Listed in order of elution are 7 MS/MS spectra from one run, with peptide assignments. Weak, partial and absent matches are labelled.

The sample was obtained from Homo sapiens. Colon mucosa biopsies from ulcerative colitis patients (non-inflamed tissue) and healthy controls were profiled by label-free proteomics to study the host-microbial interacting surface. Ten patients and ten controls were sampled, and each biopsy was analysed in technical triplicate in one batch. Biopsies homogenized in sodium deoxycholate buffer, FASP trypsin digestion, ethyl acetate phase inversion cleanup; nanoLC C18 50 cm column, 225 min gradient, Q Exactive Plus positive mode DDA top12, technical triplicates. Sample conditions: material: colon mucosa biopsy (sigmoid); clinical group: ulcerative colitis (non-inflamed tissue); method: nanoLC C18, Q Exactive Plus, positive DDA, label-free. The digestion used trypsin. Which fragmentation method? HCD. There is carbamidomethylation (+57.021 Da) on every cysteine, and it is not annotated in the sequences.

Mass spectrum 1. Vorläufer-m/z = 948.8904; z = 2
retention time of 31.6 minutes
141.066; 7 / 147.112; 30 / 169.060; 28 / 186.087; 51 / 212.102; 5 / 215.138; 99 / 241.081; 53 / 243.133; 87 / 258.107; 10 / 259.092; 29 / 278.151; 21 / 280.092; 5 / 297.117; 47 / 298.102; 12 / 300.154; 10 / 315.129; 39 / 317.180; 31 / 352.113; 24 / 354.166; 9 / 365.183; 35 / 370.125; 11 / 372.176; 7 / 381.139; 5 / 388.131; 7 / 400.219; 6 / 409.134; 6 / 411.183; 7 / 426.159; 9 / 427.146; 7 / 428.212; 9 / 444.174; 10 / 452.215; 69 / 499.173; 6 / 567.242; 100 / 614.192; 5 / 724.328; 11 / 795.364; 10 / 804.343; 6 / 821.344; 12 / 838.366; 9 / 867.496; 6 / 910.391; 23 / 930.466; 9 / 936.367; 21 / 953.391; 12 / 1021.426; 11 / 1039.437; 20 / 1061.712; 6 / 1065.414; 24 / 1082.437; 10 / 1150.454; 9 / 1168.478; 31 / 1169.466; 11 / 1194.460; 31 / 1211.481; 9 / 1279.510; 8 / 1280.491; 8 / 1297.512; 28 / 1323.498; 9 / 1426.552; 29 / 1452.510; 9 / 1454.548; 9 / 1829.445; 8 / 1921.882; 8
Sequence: LEGQEEEEDNR[+0.9840]DSSMK (confidence 95%)
Calculated monoisotopic mass: 1895.7691 Da
Backbone bonds with an ion: 13 of 15
Annotation:
141.066; 7 = n/a / 147.112; 30 = y(1) / 169.060; 28 = n/a / 186.087; 51 = int(GQ) / 212.102; 5 = n/a / 215.138; 99 = a(2) / 241.081; 53 = int(EE-H2O) / 243.133; 87 = b(2) / 258.107; 10 = int(QE) / 259.092; 29 = int(EE) / 278.151; 21 = y(2) / 280.092; 5 = n/a / 297.117; 47 = int(EGQ-H2O) / 298.102; 12 = n/a / 300.154; 10 = b(3) / 315.129; 39 = int(EGQ) / 317.180; 31 = n/a / 352.113; 24 = n/a / 354.166; 9 = n/a / 365.183; 35 = y(3) / 370.125; 11 = int(EEE-H2O) / 372.176; 7 = n/a / 381.139; 5 = n/a / 388.131; 7 = int(EEE) / 400.219; 6 = a(4) / 409.134; 6 = n/a / 411.183; 7 = b(4)-NH3 / 426.159; 9 = n/a / 427.146; 7 = n/a / 428.212; 9 = b(4) / 444.174; 10 = int(EGQE) / 452.215; 69 = y(4) / 499.173; 6 = n/a / 567.242; 100 = y(5) / 614.192; 5 = n/a / 724.328; 11 = y(6) / 795.364; 10 = n/a / 804.343; 6 = n/a / 821.344; 12 = y(7)-NH3 / 838.366; 9 = y(7) / 867.496; 6 = n/a / 910.391; 23 = n/a / 930.466; 9 = n/a / 936.367; 21 = y(8)-NH3 / 953.391; 12 = y(8) / 1021.426; 11 = n/a / 1039.437; 20 = n/a / 1061.712; 6 = n/a / 1065.414; 24 = y(9)-NH3 / 1082.437; 10 = y(9) / 1150.454; 9 = n/a / 1168.478; 31 = n/a / 1169.466; 11 = n/a / 1194.460; 31 = y(10)-NH3 / 1211.481; 9 = y(10) / 1279.510; 8 = n/a / 1280.491; 8 = n/a / 1297.512; 28 = n/a / 1323.498; 9 = y(11)-NH3 / 1426.552; 29 = n/a / 1452.510; 9 = n/a / 1454.548; 9 = n/a / 1829.445; 8 = n/a / 1921.882; 8 = n/a

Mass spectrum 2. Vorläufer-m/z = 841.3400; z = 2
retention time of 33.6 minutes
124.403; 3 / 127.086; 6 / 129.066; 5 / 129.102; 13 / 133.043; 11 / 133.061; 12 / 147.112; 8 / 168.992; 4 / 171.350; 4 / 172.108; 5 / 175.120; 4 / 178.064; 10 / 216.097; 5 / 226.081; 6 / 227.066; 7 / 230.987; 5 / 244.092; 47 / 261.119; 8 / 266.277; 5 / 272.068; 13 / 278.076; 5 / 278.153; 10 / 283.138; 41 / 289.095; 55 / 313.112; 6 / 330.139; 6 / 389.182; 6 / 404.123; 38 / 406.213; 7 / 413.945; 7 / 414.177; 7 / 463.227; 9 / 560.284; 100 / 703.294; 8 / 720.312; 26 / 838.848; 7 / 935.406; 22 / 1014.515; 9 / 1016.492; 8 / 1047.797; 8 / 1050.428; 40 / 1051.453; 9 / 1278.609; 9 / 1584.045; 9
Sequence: DQCQVDSQCPGQMK with an M+1 precursor (confidence 90%)
Calculated monoisotopic mass: 1679.6702 Da
Backbone bonds with an ion: 10 of 13
Annotation:
124.403; 3 = n/a / 127.086; 6 = n/a / 129.066; 5 = n/a / 129.102; 13 = y(1)-H2O / 133.043; 11 = imm(C(cam)) / 133.061; 12 = n/a / 147.112; 8 = y(1) / 168.992; 4 = n/a / 171.350; 4 = n/a / 172.108; 5 = n/a / 175.120; 4 = n/a / 178.064; 10 = n/a / 216.097; 5 = a(2) / 226.081; 6 = b(2)-H2O / 227.066; 7 = b(2)-NH3 / 230.987; 5 = n/a / 244.092; 47 = b(2) / 261.119; 8 = n/a / 266.277; 5 = n/a / 272.068; 13 = n/a / 278.076; 5 = n/a / 278.153; 10 = y(2) / 283.138; 41 = int(PGQ) / 289.095; 55 = int(QC) / 313.112; 6 = n/a / 330.139; 6 = n/a / 389.182; 6 = y(3)-NH3 / 404.123; 38 = b(3) / 406.213; 7 = y(3) / 413.945; 7 = n/a / 414.177; 7 = int(PGQM) / 463.227; 9 = y(4) / 560.284; 100 = y(5) / 703.294; 8 = y(6)-NH3 / 720.312; 26 = y(6) / 838.848; 7 = n/a / 935.406; 22 = y(8) / 1014.515; 9 = n/a / 1016.492; 8 = n/a / 1047.797; 8 = n/a / 1050.428; 40 = y(9) / 1051.453; 9 = n/a / 1278.609; 9 = n/a / 1584.045; 9 = n/a

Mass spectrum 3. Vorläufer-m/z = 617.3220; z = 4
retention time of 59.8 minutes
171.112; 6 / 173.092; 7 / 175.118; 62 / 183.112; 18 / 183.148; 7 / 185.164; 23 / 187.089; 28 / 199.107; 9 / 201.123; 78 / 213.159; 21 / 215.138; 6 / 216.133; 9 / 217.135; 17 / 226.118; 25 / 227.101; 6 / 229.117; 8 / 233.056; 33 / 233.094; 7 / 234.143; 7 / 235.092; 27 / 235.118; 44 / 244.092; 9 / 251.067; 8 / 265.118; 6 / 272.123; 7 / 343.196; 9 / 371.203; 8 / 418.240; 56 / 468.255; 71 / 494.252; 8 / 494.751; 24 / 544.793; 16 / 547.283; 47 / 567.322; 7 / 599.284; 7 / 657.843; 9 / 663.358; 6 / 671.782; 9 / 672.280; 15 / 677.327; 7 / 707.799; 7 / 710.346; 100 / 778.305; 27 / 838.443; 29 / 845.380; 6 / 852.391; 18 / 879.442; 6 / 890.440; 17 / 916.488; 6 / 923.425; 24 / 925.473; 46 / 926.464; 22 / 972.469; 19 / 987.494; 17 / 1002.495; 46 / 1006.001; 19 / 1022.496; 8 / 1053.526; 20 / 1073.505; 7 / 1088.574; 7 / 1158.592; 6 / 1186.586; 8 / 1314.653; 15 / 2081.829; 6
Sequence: VKDINDNRPTFLQSKYEGSVR (confidence 90%)
Calculated monoisotopic mass: 2465.2663 Da
Backbone bonds with an ion: 9 of 20
Annotation:
171.112; 6 = n/a / 173.092; 7 = n/a / 175.118; 62 = y(1) / 183.112; 18 = n/a / 183.148; 7 = n/a / 185.164; 23 = n/a / 187.089; 28 = n/a / 199.107; 9 = n/a / 201.123; 78 = n/a / 213.159; 21 = n/a / 215.138; 6 = n/a / 216.133; 9 = n/a / 217.135; 17 = n/a / 226.118; 25 = n/a / 227.101; 6 = n/a / 229.117; 8 = n/a / 233.056; 33 = n/a / 233.094; 7 = n/a / 234.143; 7 = n/a / 235.092; 27 = n/a / 235.118; 44 = n/a / 244.092; 9 = n/a / 251.067; 8 = n/a / 265.118; 6 = n/a / 272.123; 7 = n/a / 343.196; 9 = b(3) / 371.203; 8 = n/a / 418.240; 56 = y(4) / 468.255; 71 = n/a / 494.252; 8 = n/a / 494.751; 24 = n/a / 544.793; 16 = n/a / 547.283; 47 = y(5) / 567.322; 7 = n/a / 599.284; 7 = n/a / 657.843; 9 = n/a / 663.358; 6 = n/a / 671.782; 9 = n/a / 672.280; 15 = n/a / 677.327; 7 = n/a / 707.799; 7 = n/a / 710.346; 100 = y(6) / 778.305; 27 = n/a / 838.443; 29 = y(7) / 845.380; 6 = n/a / 852.391; 18 = n/a / 879.442; 6 = n/a / 890.440; 17 = n/a / 916.488; 6 = n/a / 923.425; 24 = n/a / 925.473; 46 = y(8) / 926.464; 22 = n/a / 972.469; 19 = n/a / 987.494; 17 = n/a / 1002.495; 46 = n/a / 1006.001; 19 = y(17)++ / 1022.496; 8 = n/a / 1053.526; 20 = y(9) / 1073.505; 7 = n/a / 1088.574; 7 = n/a / 1158.592; 6 = n/a / 1186.586; 8 = n/a / 1314.653; 15 = n/a / 2081.829; 6 = n/a

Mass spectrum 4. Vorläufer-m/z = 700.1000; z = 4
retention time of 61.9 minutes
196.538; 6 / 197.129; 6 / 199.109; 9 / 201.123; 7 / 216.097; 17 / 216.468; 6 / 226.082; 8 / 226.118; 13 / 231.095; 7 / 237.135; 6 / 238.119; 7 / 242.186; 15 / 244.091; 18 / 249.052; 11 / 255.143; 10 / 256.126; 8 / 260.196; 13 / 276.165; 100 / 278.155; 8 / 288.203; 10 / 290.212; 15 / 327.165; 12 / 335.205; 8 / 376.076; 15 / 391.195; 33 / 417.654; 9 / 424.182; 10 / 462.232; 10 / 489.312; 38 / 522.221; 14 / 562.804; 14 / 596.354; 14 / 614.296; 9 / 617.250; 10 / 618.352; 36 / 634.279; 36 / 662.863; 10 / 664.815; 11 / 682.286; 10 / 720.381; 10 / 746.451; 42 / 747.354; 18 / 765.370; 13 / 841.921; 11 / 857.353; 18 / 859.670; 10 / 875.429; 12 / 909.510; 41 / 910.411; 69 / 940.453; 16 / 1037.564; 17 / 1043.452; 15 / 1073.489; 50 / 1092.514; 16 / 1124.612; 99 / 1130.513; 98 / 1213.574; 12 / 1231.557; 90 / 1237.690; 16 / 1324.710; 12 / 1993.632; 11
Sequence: SVVSLKNEEENEN[+0.9840]SISQYKESVKR (confidence 65%); alternatively SVVSLKNEEEN[+0.9840]ENSISQYKESVKR (confidence 20%)
Annotation (first sequence):
196.538; 6 = n/a / 197.129; 6 = n/a / 199.109; 9 = n/a / 201.123; 7 = n/a / 216.097; 17 = n/a / 216.468; 6 = n/a / 226.082; 8 = n/a / 226.118; 13 = n/a / 231.095; 7 = n/a / 237.135; 6 = n/a / 238.119; 7 = n/a / 242.186; 15 = n/a / 244.091; 18 = n/a / 249.052; 11 = n/a / 255.143; 10 = n/a / 256.126; 8 = n/a / 260.196; 13 = n/a / 276.165; 100 = n/a / 278.155; 8 = n/a / 288.203; 10 = n/a / 290.212; 15 = n/a / 327.165; 12 = n/a / 335.205; 8 = n/a / 376.076; 15 = n/a / 391.195; 33 = n/a / 417.654; 9 = n/a / 424.182; 10 = n/a / 462.232; 10 = n/a / 489.312; 38 = y(4) / 522.221; 14 = n/a / 562.804; 14 = y(9)++ / 596.354; 14 = n/a / 614.296; 9 = n/a / 617.250; 10 = n/a / 618.352; 36 = y(5) / 634.279; 36 = n/a / 662.863; 10 = y(11)++ / 664.815; 11 = n/a / 682.286; 10 = n/a / 720.381; 10 = y(12)++ / 746.451; 42 = y(6) / 747.354; 18 = n/a / 765.370; 13 = n/a / 841.921; 11 = y(14)++ / 857.353; 18 = n/a / 859.670; 10 = n/a / 875.429; 12 = n/a / 909.510; 41 = y(7) / 910.411; 69 = n/a / 940.453; 16 = n/a / 1037.564; 17 = y(8) / 1043.452; 15 = n/a / 1073.489; 50 = n/a / 1092.514; 16 = y(18)++ / 1124.612; 99 = y(9) / 1130.513; 98 = n/a / 1213.574; 12 = n/a / 1231.557; 90 = n/a / 1237.690; 16 = y(10) / 1324.710; 12 = y(11) / 1993.632; 11 = n/a

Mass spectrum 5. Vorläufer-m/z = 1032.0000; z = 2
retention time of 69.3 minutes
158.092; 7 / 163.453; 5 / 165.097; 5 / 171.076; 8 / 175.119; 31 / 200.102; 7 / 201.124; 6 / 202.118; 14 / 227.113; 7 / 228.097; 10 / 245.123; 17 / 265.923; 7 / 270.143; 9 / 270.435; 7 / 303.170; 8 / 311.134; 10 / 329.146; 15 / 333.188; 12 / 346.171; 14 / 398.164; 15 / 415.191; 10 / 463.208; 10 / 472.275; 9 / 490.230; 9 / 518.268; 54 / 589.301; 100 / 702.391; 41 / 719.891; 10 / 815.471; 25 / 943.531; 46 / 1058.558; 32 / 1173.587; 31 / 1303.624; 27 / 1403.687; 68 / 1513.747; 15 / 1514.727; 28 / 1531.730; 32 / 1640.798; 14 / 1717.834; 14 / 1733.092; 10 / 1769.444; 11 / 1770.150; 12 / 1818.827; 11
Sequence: SR[+0.9840]TSVQTEDDQLIAGQSAR (confidence 99%)
Calculated monoisotopic mass: 2061.9927 Da
Backbone bonds with an ion: 13 of 18
Annotation:
158.092; 7 = y(1)-NH3 / 163.453; 5 = n/a / 165.097; 5 = n/a / 171.076; 8 = n/a / 175.119; 31 = y(1) / 200.102; 7 = n/a / 201.124; 6 = n/a / 202.118; 14 = n/a / 227.113; 7 = b(2)-H2O / 228.097; 10 = b(2)-NH3 / 245.123; 17 = b(2) / 265.923; 7 = n/a / 270.143; 9 = n/a / 270.435; 7 = n/a / 303.170; 8 = n/a / 311.134; 10 = n/a / 329.146; 15 = b(3)-NH3 / 333.188; 12 = y(3) / 346.171; 14 = b(3) / 398.164; 15 = n/a / 415.191; 10 = b(4)-H2O / 463.208; 10 = n/a / 472.275; 9 = y(9)++ / 490.230; 9 = n/a / 518.268; 54 = y(5) / 589.301; 100 = y(6) / 702.391; 41 = y(7) / 719.891; 10 = n/a / 815.471; 25 = y(8) / 943.531; 46 = y(9) / 1058.558; 32 = y(10) / 1173.587; 31 = y(11) / 1303.624; 27 = n/a / 1403.687; 68 = y(13) / 1513.747; 15 = n/a / 1514.727; 28 = y(14)-NH3 / 1531.730; 32 = y(14) / 1640.798; 14 = n/a / 1717.834; 14 = y(16) / 1733.092; 10 = n/a / 1769.444; 11 = n/a / 1770.150; 12 = n/a / 1818.827; 11 = n/a

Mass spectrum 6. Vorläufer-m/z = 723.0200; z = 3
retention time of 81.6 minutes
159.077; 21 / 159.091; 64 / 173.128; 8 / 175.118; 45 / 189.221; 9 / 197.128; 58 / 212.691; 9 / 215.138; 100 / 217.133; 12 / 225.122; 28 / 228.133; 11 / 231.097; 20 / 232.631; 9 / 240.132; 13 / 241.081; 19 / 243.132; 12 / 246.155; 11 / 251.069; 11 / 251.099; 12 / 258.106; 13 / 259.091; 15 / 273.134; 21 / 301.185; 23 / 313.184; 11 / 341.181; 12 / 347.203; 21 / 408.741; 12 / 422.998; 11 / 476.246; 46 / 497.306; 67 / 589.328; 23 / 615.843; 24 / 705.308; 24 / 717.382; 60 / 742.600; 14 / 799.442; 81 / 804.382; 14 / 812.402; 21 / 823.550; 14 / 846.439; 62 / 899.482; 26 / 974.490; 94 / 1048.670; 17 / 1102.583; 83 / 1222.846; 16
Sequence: ELNWDDYKKQEQLETAR with an M+1 precursor (confidence 90%)
Calculated monoisotopic mass: 2165.0389 Da
Backbone bonds with an ion: 12 of 16
Annotation:
159.077; 21 = n/a / 159.091; 64 = imm(W) / 173.128; 8 = n/a / 175.118; 45 = y(1) / 189.221; 9 = n/a / 197.128; 58 = n/a / 212.691; 9 = n/a / 215.138; 100 = a(2) / 217.133; 12 = n/a / 225.122; 28 = b(2)-H2O / 228.133; 11 = int(LN) / 231.097; 20 = int(ET) / 232.631; 9 = n/a / 240.132; 13 = n/a / 241.081; 19 = n/a / 243.132; 12 = b(2) / 246.155; 11 = y(2) / 251.069; 11 = n/a / 251.099; 12 = n/a / 258.106; 13 = int(QE) / 259.091; 15 = n/a / 273.134; 21 = n/a / 301.185; 23 = n/a / 313.184; 11 = n/a / 341.181; 12 = n/a / 347.203; 21 = y(3) / 408.741; 12 = n/a / 422.998; 11 = n/a / 476.246; 46 = y(4) / 497.306; 67 = n/a / 589.328; 23 = y(5) / 615.843; 24 = y(10)++ / 705.308; 24 = n/a / 717.382; 60 = y(6) / 742.600; 14 = n/a / 799.442; 81 = n/a / 804.382; 14 = n/a / 812.402; 21 = y(13)++ / 823.550; 14 = n/a / 846.439; 62 = y(7) / 899.482; 26 = n/a / 974.490; 94 = y(8) / 1048.670; 17 = n/a / 1102.583; 83 = y(9) / 1222.846; 16 = n/a

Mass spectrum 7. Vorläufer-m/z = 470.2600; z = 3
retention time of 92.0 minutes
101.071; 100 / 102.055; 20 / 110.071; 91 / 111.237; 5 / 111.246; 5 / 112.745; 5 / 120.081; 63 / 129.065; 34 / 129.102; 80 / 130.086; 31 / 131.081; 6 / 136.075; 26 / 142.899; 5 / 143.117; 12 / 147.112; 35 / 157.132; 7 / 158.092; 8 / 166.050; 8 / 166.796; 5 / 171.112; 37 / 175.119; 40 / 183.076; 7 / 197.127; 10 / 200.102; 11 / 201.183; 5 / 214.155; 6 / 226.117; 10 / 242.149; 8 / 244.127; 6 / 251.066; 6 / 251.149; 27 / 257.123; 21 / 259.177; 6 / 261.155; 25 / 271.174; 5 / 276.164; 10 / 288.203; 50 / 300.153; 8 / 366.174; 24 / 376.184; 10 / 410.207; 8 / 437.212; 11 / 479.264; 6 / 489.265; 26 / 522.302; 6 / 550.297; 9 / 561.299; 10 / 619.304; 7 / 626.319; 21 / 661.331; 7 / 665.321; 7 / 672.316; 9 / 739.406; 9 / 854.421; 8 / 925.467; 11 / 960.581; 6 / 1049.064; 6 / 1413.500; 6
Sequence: LGAQLADLHLDNK with an M+1 precursor (confidence 90%)
Calculated monoisotopic mass: 1406.7518 Da
Backbone bonds with an ion: 9 of 12
Annotation:
101.071; 100 = imm(Q) / 102.055; 20 = n/a / 110.071; 91 = imm(H) / 111.237; 5 = n/a / 111.246; 5 = n/a / 112.745; 5 = n/a / 120.081; 63 = n/a / 129.065; 34 = n/a / 129.102; 80 = y(1)-H2O / 130.086; 31 = y(1)-NH3 / 131.081; 6 = y(2)++ / 136.075; 26 = n/a / 142.899; 5 = n/a / 143.117; 12 = a(2) / 147.112; 35 = y(1) / 157.132; 7 = n/a / 158.092; 8 = n/a / 166.050; 8 = n/a / 166.796; 5 = n/a / 171.112; 37 = b(2) / 175.119; 40 = n/a / 183.076; 7 = n/a / 197.127; 10 = n/a / 200.102; 11 = n/a / 201.183; 5 = n/a / 214.155; 6 = a(3) / 226.117; 10 = n/a / 242.149; 8 = b(3) / 244.127; 6 = y(2)-NH3 / 251.066; 6 = n/a / 251.149; 27 = n/a / 257.123; 21 = int(GAQ) / 259.177; 6 = n/a / 261.155; 25 = y(2) / 271.174; 5 = n/a / 276.164; 10 = n/a / 288.203; 50 = n/a / 300.153; 8 = int(LAD) / 366.174; 24 = int(DLH) / 376.184; 10 = y(3) / 410.207; 8 = n/a / 437.212; 11 = int(ADLH) / 479.264; 6 = n/a / 489.265; 26 = y(4) / 522.302; 6 = n/a / 550.297; 9 = n/a / 561.299; 10 = n/a / 619.304; 7 = n/a / 626.319; 21 = y(5) / 661.331; 7 = n/a / 665.321; 7 = n/a / 672.316; 9 = n/a / 739.406; 9 = y(6) / 854.421; 8 = n/a / 925.467; 11 = y(8) / 960.581; 6 = n/a / 1049.064; 6 = n/a / 1413.500; 6 = n/a